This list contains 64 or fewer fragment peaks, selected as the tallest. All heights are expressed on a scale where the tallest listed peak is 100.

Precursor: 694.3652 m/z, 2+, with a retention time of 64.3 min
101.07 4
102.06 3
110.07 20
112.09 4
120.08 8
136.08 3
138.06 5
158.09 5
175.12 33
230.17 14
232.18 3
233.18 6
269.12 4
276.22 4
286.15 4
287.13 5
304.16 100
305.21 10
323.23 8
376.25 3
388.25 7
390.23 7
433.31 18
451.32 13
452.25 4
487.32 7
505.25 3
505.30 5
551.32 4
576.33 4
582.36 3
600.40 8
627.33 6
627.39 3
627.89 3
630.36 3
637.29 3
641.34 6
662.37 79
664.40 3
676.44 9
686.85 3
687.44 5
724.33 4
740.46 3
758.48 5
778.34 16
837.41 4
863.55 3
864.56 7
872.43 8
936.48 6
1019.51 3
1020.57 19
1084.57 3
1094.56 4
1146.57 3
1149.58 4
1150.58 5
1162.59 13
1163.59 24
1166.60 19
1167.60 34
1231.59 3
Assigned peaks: 175.12 y1; 304.16 y2; 637.29 y5; 724.33 y6; 837.41 y7; 936.48 y8; 452.25 b1; 551.32 b2; 664.40 b3; 1084.57 b7; 158.09 y1-NH3; 286.15 y2-H2O; 287.13 y2-NH3; 487.32 b2-CH4SO; 600.40 b3-CH4SO; 687.44 b4-CH4SO; 758.48 b5-CH4SO; 1020.57 b7-CH4SO; 662.37 p-CH4SO(2+); 102.06 immonium E; 112.09 immonium R-NH3; 120.08 immonium F; 305.21 cleaved tag
Matches:
1. [+304.2071]-M[+15.9949]VLSAFDER (prob. 0.99)
PTMs: a TMTpro tag on the N-terminus and oxidation on M1 | Formula: C54[13C]7H99N13[15N]2O19S | Calculated monoisotopic mass: 1386.7138 Da | Precursor error: +1.5 ppm | Source protein: Nucleoprotein (NP, A0A516TQ93) | Order not shown by the fragments: A5-D7

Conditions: Conditions of this sample: organism: Homo sapiens; influenza A virus; strain: A549; material: cells; fraction: F13. Enzymatic digestion was performed using trypsin. The fragments were produced by HCD.